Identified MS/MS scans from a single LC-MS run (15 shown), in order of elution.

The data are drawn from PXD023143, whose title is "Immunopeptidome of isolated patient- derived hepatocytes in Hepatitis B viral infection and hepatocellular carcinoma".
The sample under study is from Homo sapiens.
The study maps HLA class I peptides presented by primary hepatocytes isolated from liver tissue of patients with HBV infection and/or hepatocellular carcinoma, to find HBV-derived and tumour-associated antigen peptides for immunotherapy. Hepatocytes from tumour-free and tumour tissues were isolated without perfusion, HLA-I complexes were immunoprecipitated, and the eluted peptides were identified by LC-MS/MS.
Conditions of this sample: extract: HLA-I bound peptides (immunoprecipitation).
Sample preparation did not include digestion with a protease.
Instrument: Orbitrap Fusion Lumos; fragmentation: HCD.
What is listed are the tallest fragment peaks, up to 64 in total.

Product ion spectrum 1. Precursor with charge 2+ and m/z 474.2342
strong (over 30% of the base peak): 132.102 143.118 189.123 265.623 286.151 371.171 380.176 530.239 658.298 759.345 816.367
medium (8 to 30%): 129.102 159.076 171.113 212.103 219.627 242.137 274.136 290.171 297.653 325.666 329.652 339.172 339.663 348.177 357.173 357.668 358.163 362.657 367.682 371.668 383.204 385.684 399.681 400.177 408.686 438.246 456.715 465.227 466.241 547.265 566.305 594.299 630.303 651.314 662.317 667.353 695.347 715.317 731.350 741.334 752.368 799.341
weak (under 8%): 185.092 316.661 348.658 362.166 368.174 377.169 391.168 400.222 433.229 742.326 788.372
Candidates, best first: {"REPM(ox)QTGI": "secure"}
Calculated mass: 946.4542 Da
Intensity explained: 68%
Cleavages seen: 6 of 7
From protein: ATP synthase F(1) complex subunit alpha, mitochondrial (ATP5F1A, P25705)
Peak labels: 132.10 [y1], 159.08 [internal-TG], 171.11 [y2-H2O], 189.12 [y2], 265.62 [b4++], 286.15 [b2], 290.17 [y3], 329.65 [b5++], 371.17 [b6-H2O++], 380.18 [b6++], 383.20 [b3], 399.68 [b7-H2O++], 400.18 [b7-NH3++], 400.22 [y4-H2O], 408.69 [b7++], 465.23 [precursor-H2O++], 466.24 [b4-CH4SO], 530.24 [b4], 594.30 [b5-CH4SO], 630.30 [a5], 658.30 [b5], 662.32 [y6], 695.35 [b6-CH4SO], 731.35 [a6], 741.33 [b6-H2O], 752.37 [b7-CH4SO], 759.35 [b6], 788.37 [a7], 799.34 [b7-NH3], 816.37 [b7]

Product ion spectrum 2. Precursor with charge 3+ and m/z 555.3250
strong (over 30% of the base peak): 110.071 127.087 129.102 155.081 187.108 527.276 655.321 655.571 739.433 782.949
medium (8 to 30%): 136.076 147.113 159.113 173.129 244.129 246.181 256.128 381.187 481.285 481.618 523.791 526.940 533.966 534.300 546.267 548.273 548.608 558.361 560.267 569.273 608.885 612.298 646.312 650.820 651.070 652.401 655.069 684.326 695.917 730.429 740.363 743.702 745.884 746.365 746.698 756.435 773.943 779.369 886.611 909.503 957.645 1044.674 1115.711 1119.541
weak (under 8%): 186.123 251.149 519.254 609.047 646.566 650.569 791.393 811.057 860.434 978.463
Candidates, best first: {"VSSSSTASASAKKIIVK": "secure"}
Calculated mass: 1662.9516 Da
Intensity explained: 39%
Cleavages seen: 11 of 16
From protein: Hydroxyacyl-coenzyme A dehydrogenase, mitochondrial (HADH, Q16836)
Peak labels: 129.10 [y1-H2O], 147.11 [y1], 159.11 [a2], 187.11 [b2], 246.18 [y2], 256.13 [b3-H2O], 558.36 [y11++], 608.89 [y12++], 652.40 [y13++], 695.92 [y14++], 730.43 [y15-H2O++], 739.43 [y15++], 773.94 [y16-H2O++], 782.95 [y16++], 886.61 [y8], 957.65 [y9], 1044.67 [y10], 1115.71 [y11]

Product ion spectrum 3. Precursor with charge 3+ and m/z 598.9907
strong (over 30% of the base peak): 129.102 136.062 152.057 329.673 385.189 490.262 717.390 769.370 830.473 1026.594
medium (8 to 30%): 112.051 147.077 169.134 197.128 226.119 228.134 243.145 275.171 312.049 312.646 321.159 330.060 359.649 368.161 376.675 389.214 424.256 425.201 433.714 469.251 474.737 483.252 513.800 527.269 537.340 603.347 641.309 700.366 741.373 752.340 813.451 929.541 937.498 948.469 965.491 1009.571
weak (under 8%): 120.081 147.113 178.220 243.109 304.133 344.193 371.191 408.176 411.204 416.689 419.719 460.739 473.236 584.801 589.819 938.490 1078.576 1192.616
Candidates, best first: {"ANRGQNQPVLNITNKQ": "secure"}
Calculated mass: 1793.9496 Da
Intensity explained: 70%
Cleavages seen: 11 of 15
From protein: Carbamoyl-phosphate synthase [ammonia], mitochondrial (CPS1, P31327)
Peak labels: 147.08 [y1], 169.13 [internal-PV-CO], 197.13 [internal-PV], 226.12 [internal-QP], 228.13 [internal-LN], 243.11 [internal-QN], 243.15 [internal-NK], 275.17 [y2], 312.65 [b6-NH3++], 321.16 [b6++], 344.19 [internal-TNK], 376.68 [b7-NH3++], 385.19 [b7++], 389.21 [y3], 424.26 [internal-PVLN], 425.20 [b8-NH3++], 433.71 [b8++], 473.24 [y4-NH3], 474.74 [b9-NH3++], 483.25 [b9++], 490.26 [y4], 513.80 [y9++], 527.27 [b5], 537.34 [internal-PVLNI], 603.35 [y5], 641.31 [b6], 700.37 [y6-NH3], 717.39 [y6], 741.37 [a7], 752.34 [b7-NH3], 769.37 [b7], 813.45 [y7-NH3], 830.47 [y7], 929.54 [y8], 937.50 [a9], 948.47 [b9-NH3], 965.49 [b9], 1009.57 [y9-NH3], 1026.59 [y9], 1078.58 [b10], 1192.62 [b11]

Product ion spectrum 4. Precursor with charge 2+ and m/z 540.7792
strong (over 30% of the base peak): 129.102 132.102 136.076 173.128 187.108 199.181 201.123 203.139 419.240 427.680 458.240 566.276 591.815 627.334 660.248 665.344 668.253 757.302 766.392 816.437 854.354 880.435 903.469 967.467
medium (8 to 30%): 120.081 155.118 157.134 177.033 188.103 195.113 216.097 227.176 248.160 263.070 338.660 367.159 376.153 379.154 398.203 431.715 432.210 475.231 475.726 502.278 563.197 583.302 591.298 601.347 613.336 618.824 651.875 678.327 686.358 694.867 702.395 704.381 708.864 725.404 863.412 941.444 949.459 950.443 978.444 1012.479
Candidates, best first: {"LSNTVM(ox)PRF": "secure"}
Calculated mass: 1079.5434 Da
Intensity explained: 43%
Cleavages seen: 7 of 8
From protein: Catenin alpha-1 (CTNNA1, P35221)
Peak labels: 120.08 [immonium F], 173.13 [a2], 201.12 [b2], 398.20 [b4-H2O], 419.24 [y3], 431.72 [y7-H2O++], 432.21 [y7-NH3++], 458.24 [b8++], 475.23 [y8-H2O++], 475.73 [y8-NH3++], 502.28 [y4-CH4SO], 566.28 [y4], 601.35 [y5-CH4SO], 665.34 [y5], 702.40 [y6-CH4SO], 766.39 [y6], 816.44 [y7-CH4SO], 863.41 [y7-NH3], 880.44 [y7], 903.47 [y8-CH4SO], 949.46 [y8-H2O], 950.44 [y8-NH3], 967.47 [y8]

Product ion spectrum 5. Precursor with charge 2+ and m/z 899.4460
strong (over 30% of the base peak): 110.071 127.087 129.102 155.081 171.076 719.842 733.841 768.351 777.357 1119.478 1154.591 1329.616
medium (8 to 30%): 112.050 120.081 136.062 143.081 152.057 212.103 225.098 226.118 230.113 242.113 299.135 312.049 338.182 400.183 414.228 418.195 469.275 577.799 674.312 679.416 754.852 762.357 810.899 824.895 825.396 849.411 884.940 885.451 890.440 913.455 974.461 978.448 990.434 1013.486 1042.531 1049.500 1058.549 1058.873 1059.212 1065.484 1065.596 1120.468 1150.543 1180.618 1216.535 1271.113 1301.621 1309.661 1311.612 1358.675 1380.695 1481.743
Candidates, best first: {"STQTAEDKEEPLHSII": "secure"}
Calculated mass: 1796.8792 Da
Intensity explained: 55%
Cleavages seen: 11 of 15
From protein: Heat shock protein 75 kDa, mitochondrial (TRAP1, Q12931)
Peak labels: 110.07 [immonium H], 171.08 [b2-H2O], 212.10 [internal-TQ-H2O], 225.10 [internal-HS], 230.11 [internal-TQ], 299.14 [b3-H2O], 338.18 [internal-LHS], 400.18 [b4-H2O], 418.20 [b4], 469.28 [y4], 679.42 [y6], 733.84 [b13++], 768.35 [b14-H2O++], 777.36 [b14++], 824.90 [b15-H2O++], 825.40 [b15-NH3++], 890.44 [precursor-H2O++], 990.43 [b9], 1065.60 [y9], 1119.48 [b10], 1180.62 [y10], 1216.54 [b11], 1301.62 [a12], 1309.66 [y11], 1311.61 [b12-H2O], 1329.62 [b12], 1380.70 [y12], 1481.74 [y13]

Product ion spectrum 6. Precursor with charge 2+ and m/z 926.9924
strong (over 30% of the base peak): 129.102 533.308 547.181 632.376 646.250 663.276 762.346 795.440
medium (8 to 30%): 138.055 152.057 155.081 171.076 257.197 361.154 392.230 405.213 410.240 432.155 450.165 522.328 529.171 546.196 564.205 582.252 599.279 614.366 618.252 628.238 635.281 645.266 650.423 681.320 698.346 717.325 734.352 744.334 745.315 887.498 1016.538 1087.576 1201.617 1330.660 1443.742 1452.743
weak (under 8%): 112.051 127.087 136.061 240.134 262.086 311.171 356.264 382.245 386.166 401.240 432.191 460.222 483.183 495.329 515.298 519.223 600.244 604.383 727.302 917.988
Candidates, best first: {"(pyro)-QAKVLENAEGARTTPSVV": "probable"}
Calculated mass: 1851.9690 Da
Intensity explained: 16%
Cleavages seen: 8 of 17
From protein: Stress-70 protein, mitochondrial (HSPA9, P38646)
Peak labels: 155.08 [a2], 311.17 [b3], 382.25 [a4], 392.23 [b4-H2O], 401.24 [y4], 410.24 [b4], 887.50 [y9], 917.99 [precursor-H2O++], 1016.54 [y10], 1087.58 [y11], 1201.62 [y12], 1330.66 [y13], 1443.74 [y14], 1452.74 [b14]

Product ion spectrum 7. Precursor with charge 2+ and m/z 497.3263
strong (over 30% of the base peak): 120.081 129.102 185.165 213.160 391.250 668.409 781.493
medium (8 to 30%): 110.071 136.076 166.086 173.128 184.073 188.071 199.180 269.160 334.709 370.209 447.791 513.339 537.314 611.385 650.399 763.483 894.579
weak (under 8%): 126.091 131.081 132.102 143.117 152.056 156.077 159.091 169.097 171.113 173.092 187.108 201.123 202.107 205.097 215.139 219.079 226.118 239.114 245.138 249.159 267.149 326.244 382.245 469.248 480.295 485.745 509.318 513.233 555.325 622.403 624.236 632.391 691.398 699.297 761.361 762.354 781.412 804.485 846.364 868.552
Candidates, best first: {"VLLGIKTHL": "probable", "LVLIGKTHL": "outside chance"}
Calculated mass: 992.6383 Da
Intensity explained: 62%
Cleavages seen: 7 of 8
From protein: Keratin, type I cytoskeletal 23 (KRT23, Q9C075)
Peak labels for the leading candidate: 110.07 [immonium H], 132.10 [y1], 143.12 [internal-LG-CO], 171.11 [internal-LG], 185.17 [a2], 213.16 [b2], 239.11 [internal-TH], 269.16 [y2], 326.24 [b3], 334.71 [y6++], 370.21 [y3], 382.25 [y7-H2O++], 391.25 [y7++], 447.79 [y8++], 480.30 [y4-H2O], 611.39 [y5], 650.40 [y6-H2O], 668.41 [y6], 763.48 [y7-H2O], 781.49 [y7], 894.58 [y8]

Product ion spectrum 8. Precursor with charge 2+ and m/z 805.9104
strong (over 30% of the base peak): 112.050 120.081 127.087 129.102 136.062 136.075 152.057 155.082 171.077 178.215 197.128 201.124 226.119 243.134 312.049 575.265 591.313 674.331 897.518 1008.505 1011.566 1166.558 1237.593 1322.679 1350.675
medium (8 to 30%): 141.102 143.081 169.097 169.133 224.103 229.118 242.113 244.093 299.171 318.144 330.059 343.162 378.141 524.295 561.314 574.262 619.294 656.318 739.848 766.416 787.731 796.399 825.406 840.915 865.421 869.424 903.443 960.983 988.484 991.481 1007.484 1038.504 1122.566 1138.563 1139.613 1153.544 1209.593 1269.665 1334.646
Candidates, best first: {"DLNEQNPRAQALEI": "secure"}
Calculated mass: 1609.8060 Da
Intensity explained: 32%
Cleavages seen: 9 of 13
From protein: Serum paraoxonase/lactonase 3 (PON3, Q15166)
Peak labels: 201.12 [a2], 229.12 [b2], 243.13 [y2-H2O], 343.16 [b3], 524.30 [internal-PRAQA], 561.31 [y10-H2O++], 575.27 [b10-NH3++], 619.29 [b11++], 897.52 [y8], 1011.57 [y9], 1038.50 [b9], 1138.56 [a10], 1139.61 [y10], 1166.56 [b10], 1209.59 [a11], 1237.59 [b11], 1322.68 [a12], 1350.68 [b12]

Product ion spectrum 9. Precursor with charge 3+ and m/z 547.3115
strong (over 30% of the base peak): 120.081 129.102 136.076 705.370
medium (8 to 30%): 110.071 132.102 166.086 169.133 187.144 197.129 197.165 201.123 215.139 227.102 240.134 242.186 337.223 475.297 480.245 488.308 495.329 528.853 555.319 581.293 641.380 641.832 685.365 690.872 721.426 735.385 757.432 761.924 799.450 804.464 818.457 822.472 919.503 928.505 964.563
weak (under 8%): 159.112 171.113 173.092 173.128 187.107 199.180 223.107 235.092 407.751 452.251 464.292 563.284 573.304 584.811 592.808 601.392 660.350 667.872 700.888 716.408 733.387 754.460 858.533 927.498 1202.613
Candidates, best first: {"KIPVGPETLGRIM(ox)NV": "secure"}
Calculated mass: 1638.9127 Da
Intensity explained: 33%
Cleavages seen: 7 of 14
From protein: ATP synthase F(1) complex subunit beta, mitochondrial (ATP5F1B, P06576)
Peak labels: 242.19 [b2], 480.25 [internal-PVGPE], 495.33 [b5], 573.30 [y10++], 581.29 [internal-PVGPET], 592.81 [y11-H2O++], 690.87 [y13-H2O++], 705.37 [y6], 721.43 [b7], 754.46 [y7-CH4SO], 761.92 [b14++], 804.46 [b8-H2O], 818.46 [y7], 822.47 [b8], 919.50 [y8], 1202.61 [y11]

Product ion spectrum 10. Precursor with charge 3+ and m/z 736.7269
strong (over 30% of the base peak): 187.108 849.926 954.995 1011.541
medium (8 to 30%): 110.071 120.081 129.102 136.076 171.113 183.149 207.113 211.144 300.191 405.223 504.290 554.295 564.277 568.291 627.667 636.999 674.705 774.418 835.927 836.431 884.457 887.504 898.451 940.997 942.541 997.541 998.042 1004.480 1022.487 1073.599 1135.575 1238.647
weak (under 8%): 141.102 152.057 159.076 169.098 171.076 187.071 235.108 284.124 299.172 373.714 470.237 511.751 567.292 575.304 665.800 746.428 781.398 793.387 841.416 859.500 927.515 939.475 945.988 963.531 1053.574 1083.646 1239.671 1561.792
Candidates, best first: {"IGENVDEKHLPTLDHPIIPA": "probable"}
Calculated mass: 2207.1586 Da
Intensity explained: 50%
Cleavages seen: 8 of 19
From protein: Carbamoyl-phosphate synthase [ammonia], mitochondrial (CPS1, P31327)
Peak labels: 110.07 [immonium H], 159.08 [internal-GE-CO], 169.10 [y2-H2O], 171.11 [b2], 183.15 [internal-LP-CO], 187.07 [internal-GE], 187.11 [y2], 211.14 [internal-LP], 300.19 [y3], 511.75 [b9++], 564.28 [internal-PTLDH], 568.29 [b10++], 781.40 [b14++], 841.42 [b15-NH3++], 849.93 [b15++], 898.45 [b16++], 945.99 [b17-H2O++], 955.00 [b17++], 1004.48 [b9-H2O], 1011.54 [b18++], 1022.49 [b9], 1073.60 [y10], 1135.58 [b10], 1561.79 [b14]

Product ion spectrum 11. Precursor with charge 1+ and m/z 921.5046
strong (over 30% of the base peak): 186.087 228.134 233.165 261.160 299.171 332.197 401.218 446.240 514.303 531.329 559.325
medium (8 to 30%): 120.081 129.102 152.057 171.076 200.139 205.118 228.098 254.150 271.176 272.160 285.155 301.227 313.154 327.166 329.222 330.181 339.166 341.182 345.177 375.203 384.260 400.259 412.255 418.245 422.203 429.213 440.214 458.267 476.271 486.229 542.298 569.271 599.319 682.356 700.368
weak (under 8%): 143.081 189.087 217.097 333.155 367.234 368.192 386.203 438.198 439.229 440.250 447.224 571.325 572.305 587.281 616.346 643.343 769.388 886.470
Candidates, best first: {"FLANIGTSV": "secure"}
Calculated mass: 920.4967 Da
Intensity explained: 66%
Cleavages seen: 6 of 8
From protein: DCC-interacting protein 13-alpha (APPL1, Q9UKG1)
Peak labels: 120.08 [immonium F], 171.08 [internal-TS-H2O], 186.09 [internal-AN], 189.09 [internal-TS], 200.14 [internal-NI-CO], 205.12 [y2], 228.13 [internal-NI], 233.17 [a2], 254.15 [internal-IGT-H2O], 261.16 [b2], 272.16 [internal-IGT], 285.16 [internal-NIG], 299.17 [internal-LAN], 332.20 [b3], 345.18 [y4-H2O], 386.20 [internal-NIGT], 412.26 [internal-LANI], 418.25 [a4], 429.21 [b4-NH3], 446.24 [b4], 476.27 [y5], 531.33 [a5], 542.30 [b5-NH3], 559.33 [b5], 572.31 [y6-H2O], 599.32 [b6-NH3], 616.35 [b6], 643.34 [y7-H2O], 700.37 [b7-NH3]

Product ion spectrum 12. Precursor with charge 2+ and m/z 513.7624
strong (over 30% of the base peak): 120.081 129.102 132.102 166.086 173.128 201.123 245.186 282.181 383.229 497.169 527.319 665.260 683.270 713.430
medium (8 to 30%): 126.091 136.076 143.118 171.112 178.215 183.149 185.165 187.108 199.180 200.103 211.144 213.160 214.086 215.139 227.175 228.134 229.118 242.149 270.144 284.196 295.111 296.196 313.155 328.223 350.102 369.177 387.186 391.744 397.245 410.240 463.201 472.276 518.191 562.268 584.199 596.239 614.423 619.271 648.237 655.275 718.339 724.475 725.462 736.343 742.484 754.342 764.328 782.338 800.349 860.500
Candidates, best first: {"FM(ox)SDSVVLL": "secure"}
Calculated mass: 1025.5103 Da
Intensity explained: 38%
Cleavages seen: 6 of 8
From protein: Integrin alpha-9 (ITGA9, Q13797)
Peak labels: 120.08 [immonium F], 132.10 [y1], 227.18 [y2-H2O], 245.19 [y2], 295.11 [b2], 350.10 [internal-M(ox)SD], 497.17 [b4], 584.20 [b5], 619.27 [b6-CH4SO], 655.28 [a6], 665.26 [b6-H2O], 683.27 [b6], 718.34 [b7-CH4SO], 754.34 [a7], 764.33 [b7-H2O], 782.34 [b7]

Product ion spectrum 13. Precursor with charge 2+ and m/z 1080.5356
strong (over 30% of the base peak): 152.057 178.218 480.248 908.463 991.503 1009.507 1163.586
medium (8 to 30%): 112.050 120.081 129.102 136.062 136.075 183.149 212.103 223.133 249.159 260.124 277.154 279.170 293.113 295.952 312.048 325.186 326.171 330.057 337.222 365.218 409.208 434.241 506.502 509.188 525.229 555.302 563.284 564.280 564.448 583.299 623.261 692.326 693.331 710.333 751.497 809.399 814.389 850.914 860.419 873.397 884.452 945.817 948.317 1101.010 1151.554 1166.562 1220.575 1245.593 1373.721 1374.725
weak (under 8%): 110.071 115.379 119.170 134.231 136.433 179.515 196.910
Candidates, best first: {"AVQFHPEVTPGPIDTEYLF": "probable"}
Calculated mass: 2159.0575 Da
Intensity explained: 45%
Cleavages seen: 7 of 18
From protein: Carbamoyl-phosphate synthase [ammonia], mitochondrial (CPS1, P31327)
Peak labels: 110.07 [immonium H], 120.08 [immonium F], 136.08 [immonium Y], 279.17 [y2], 326.17 [internal-PEV], 365.22 [internal-PGPI], 480.25 [internal-PGPID], 509.19 [internal-DTEY], 555.30 [a5], 583.30 [b5], 809.40 [b7], 850.91 [b16-H2O++], 908.46 [b8], 991.50 [b9-H2O], 1009.51 [b9], 1151.55 [y10], 1163.59 [b11], 1373.72 [b13], 1374.73 [b13 iso1]

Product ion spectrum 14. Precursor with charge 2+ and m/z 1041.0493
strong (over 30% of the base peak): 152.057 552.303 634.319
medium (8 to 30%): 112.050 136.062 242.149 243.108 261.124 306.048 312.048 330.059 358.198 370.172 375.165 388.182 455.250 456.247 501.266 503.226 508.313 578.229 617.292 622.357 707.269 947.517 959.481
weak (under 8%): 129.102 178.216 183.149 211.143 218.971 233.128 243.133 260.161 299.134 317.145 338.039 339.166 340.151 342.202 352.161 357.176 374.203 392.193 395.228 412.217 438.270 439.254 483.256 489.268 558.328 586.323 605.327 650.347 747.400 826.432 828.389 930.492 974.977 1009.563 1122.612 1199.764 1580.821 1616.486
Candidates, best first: {"SSAAALPSPILNPDIPYNQL": "probable"}
Calculated mass: 2080.0841 Da
Intensity explained: 37%
Cleavages seen: 8 of 19
From protein: Aldehyde dehydrogenase X, mitochondrial (ALDH1B1, P30837)
Peak labels: 242.15 [y2-H2O], 243.13 [y2-NH3], 260.16 [y2], 299.13 [b4-H2O], 317.15 [b4], 357.18 [y3-NH3], 370.17 [b5-H2O], 374.20 [y3], 375.17 [internal-PYN], 388.18 [b5], 395.23 [internal-LPSP], 438.27 [internal-PILN], 483.26 [b6-H2O], 501.27 [b6], 503.23 [internal-PYNQ], 508.31 [internal-PSPIL], 617.29 [y5-NH3], 622.36 [internal-PSPILN], 634.32 [y5], 650.35 [internal-PILNPD], 747.40 [y6], 959.48 [y8], 1122.61 [b12], 1580.82 [y14]

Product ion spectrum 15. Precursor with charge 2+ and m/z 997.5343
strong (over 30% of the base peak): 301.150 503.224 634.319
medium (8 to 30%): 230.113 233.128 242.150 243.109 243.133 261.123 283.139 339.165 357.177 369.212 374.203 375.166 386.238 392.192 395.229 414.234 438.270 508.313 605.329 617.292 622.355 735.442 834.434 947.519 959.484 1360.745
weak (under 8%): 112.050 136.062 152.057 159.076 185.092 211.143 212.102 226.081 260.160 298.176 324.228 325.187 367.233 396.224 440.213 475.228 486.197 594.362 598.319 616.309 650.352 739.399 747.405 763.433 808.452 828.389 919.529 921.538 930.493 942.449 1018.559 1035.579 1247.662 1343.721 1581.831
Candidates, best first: {"SAAALPSPILNPDIPYNQL": "secure"}
Calculated mass: 1993.0520 Da
Intensity explained: 79%
Cleavages seen: 12 of 18
From protein: Aldehyde dehydrogenase X, mitochondrial (ALDH1B1, P30837)
Peak labels: 159.08 [b2], 185.09 [internal-PS], 211.14 [internal-LP], 212.10 [b3-H2O], 230.11 [b3], 233.13 [internal-PY-CO], 242.15 [y2-H2O], 243.11 [internal-NQ], 243.13 [y2-NH3], 260.16 [y2], 261.12 [internal-PY], 283.14 [b4-H2O], 298.18 [internal-LPS], 301.15 [b4], 324.23 [internal-PIL], 325.19 [internal-LNP], 357.18 [y3-NH3], 369.21 [internal-ALPS], 374.20 [y3], 375.17 [internal-PYN], 386.24 [a5], 395.23 [internal-LPSP], 396.22 [b5-H2O], 414.23 [b5], 438.27 [internal-PILN], 440.21 [internal-LNPD], 503.22 [internal-PYNQ], 508.31 [internal-PSPIL], 598.32 [b7], 617.29 [y5-NH3], 622.36 [internal-PSPILN], 634.32 [y5], 650.35 [internal-PILNPD], 747.41 [y6], 808.45 [b9], 921.54 [b10], 942.45 [y8-NH3], 959.48 [y8], 1018.56 [b11-NH3], 1035.58 [b11], 1247.66 [b13], 1343.72 [b14-NH3], 1360.75 [b14]